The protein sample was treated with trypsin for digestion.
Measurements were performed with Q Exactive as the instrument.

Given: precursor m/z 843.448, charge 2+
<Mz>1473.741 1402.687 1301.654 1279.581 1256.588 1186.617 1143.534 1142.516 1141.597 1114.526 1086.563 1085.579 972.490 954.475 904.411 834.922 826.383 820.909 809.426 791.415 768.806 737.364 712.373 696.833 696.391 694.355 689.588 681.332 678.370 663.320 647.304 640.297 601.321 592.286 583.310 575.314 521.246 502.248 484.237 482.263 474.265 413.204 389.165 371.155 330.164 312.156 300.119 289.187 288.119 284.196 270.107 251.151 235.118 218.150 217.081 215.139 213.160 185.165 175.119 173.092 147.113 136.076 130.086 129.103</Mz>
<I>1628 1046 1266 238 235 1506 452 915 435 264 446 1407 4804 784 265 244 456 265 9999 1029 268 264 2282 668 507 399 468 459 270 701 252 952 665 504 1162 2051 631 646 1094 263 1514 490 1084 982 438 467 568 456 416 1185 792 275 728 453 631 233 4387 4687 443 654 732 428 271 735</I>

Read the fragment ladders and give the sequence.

The precursor sits at m/z 843.448 with charge 2+, so the neutral mass is 1684.881 Da.

y ladder as read from the C-terminus, with water plus a proton (19.018) as the base:
y1 147.113: +128.095 = K
y2 218.150: +71.037 = A
y3 289.187: +71.037 = A
y5 474.265: +185.078 = a gap that fits A + N, or G + Q (order open)
y6 575.314: +101.049 = T
y7 712.373: +137.059 = H
y8 809.426: +97.053 = P
y9 972.490: +163.064 = Y
y10 1085.579: +113.089 = L/I
y11 1186.617: +101.038 = T
y12 1301.654: +115.037 = D
y13 1402.687: +101.033 = T
y14 1473.741: +71.054 = A
Step from the last y ion to MH+: 212.15 = a gap that fits L/I + V (order open)

b ions, from the N-terminus, starting at a proton (1.007):
b2 213.160: +212.153 = a gap that fits L/I + V (order open)
b3 284.196: +71.036 = A
b? 601.321: +317.125 = a gap that fits M + W (order open)

From these steps alone: [212.153]ATDTLYPHT[185.078]AAK. Any L could be I.

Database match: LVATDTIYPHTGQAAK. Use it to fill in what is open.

212.153 = LV (calculated 212.152)
185.078 = GQ (calculated 185.080)
Total: 1684.878 Da calculated, 1684.881 Da from the precursor.

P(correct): 99%
Annotated peaks:
y(8): 809.426
y(9): 972.490
a(2): 185.165
b(2): 213.160
y(7): 712.373
y(6): 575.314
y(14): 1473.741
y(5): 474.265
y(11): 1186.617
y(10): 1085.579
y(12): 1301.654
b(3): 284.196
b(6)-H2O: 583.310
int. ATDT: 389.165
y(13): 1402.687
y(8)-H2O: 791.415
int. ATD-H2O: 270.107
y(9)-H2O: 954.475
y(1)-H2O: 129.103
y(1): 147.113
int. PH: 235.118
b(6): 601.321
int. AT: 173.092
int. TD: 217.081
int. PHTGQ: 521.246
b(7)-H2O: 696.391
int. PHTGQA: 592.286
int. DTI-H2O: 312.156
y(3): 289.187
y(2): 218.150
int. DTI: 330.164
immonium Y: 136.076
int. ATD: 288.119
y(7)-H2O: 694.355
y(1)-NH3: 130.086
y(14)^2+: 737.364
b(5)-H2O: 482.263
int. TI: 215.139